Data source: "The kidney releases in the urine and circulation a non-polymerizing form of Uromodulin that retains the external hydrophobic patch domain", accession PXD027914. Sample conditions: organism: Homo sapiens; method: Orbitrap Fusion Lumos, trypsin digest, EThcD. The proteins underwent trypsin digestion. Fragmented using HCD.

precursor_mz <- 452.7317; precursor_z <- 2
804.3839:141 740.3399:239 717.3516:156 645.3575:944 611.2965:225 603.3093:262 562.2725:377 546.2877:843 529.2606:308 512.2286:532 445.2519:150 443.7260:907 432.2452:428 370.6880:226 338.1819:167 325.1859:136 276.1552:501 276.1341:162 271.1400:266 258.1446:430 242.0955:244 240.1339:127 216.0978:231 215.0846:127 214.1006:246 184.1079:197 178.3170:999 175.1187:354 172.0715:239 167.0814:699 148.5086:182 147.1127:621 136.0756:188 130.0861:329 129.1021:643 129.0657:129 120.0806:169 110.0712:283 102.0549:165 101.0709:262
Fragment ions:
- a1, 101.0709
- imm. E, 102.0549
- y1-18, 129.1021
- y1-17, 130.0861
- y1, 147.1127
- int(NG), 172.0715
- b2-18, 242.0955
- y2-18, 258.1446
- int(VNG), 271.1400
- y2, 276.1552
- y4, 432.2452
- parent-18^2+, 443.7260
- b5-18, 512.2286
- y5-17, 529.2606
- y5, 546.2877
- b6-18, 611.2965
- y6, 645.3575
- b7-18, 740.3399
Proposed peptide: QMVNGVEK
How sure: 0.99
Runners-up: nothing close
Calculated mass: 903.4484 Da | Precursor error: +0.5 ppm | Bonds covered: 5 of 7